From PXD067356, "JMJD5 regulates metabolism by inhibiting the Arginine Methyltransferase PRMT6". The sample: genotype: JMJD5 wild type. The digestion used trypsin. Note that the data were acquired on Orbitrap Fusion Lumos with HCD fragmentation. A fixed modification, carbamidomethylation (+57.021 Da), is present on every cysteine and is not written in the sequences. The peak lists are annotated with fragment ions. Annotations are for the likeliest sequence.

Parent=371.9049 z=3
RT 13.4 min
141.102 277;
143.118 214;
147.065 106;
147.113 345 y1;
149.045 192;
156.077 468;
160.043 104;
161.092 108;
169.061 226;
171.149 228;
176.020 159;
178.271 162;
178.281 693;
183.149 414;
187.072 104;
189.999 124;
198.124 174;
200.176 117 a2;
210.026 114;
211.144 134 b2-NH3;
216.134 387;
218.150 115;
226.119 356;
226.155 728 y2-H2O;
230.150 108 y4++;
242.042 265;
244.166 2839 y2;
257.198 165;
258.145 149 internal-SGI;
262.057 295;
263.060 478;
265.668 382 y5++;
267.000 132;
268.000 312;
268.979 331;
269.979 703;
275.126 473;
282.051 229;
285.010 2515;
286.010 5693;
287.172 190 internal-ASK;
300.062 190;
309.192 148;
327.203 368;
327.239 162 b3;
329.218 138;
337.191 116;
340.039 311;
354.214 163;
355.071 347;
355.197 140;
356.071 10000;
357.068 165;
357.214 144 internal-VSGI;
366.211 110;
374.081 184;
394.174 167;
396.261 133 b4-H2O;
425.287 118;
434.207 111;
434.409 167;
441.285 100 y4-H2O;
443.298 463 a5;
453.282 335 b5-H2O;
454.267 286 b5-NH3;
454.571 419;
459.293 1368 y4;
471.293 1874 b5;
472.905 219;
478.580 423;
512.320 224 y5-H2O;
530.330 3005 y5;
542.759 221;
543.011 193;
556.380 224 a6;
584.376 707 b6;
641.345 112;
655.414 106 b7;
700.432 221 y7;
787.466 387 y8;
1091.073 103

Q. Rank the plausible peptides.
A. KVVSGIASKPK
Conf.: 0.99

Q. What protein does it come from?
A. Disks large-associated protein 5 (DLGAP5, Q15398, Homo sapiens), residues 553 to 563.